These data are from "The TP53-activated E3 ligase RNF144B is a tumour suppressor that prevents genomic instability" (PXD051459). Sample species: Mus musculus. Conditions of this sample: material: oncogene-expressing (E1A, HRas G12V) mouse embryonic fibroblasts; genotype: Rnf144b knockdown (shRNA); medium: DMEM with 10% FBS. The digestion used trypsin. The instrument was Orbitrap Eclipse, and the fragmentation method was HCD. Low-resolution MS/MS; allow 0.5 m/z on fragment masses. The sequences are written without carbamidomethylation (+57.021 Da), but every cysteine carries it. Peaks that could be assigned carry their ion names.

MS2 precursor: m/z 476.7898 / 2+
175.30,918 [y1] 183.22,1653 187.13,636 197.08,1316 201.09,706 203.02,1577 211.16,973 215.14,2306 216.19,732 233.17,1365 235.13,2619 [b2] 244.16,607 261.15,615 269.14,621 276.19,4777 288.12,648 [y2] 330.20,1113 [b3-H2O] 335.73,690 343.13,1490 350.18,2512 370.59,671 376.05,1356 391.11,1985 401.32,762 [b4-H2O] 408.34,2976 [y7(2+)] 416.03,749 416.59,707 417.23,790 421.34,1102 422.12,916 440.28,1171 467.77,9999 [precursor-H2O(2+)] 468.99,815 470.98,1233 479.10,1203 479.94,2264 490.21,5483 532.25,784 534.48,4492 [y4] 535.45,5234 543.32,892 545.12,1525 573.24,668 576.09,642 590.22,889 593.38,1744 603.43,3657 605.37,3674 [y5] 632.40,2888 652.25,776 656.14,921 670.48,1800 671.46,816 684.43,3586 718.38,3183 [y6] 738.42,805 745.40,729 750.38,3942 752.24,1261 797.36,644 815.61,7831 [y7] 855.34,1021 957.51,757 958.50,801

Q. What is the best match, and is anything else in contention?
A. HPLAFVIR
Confidence: confident
Alternatives: none close

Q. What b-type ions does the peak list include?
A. b2.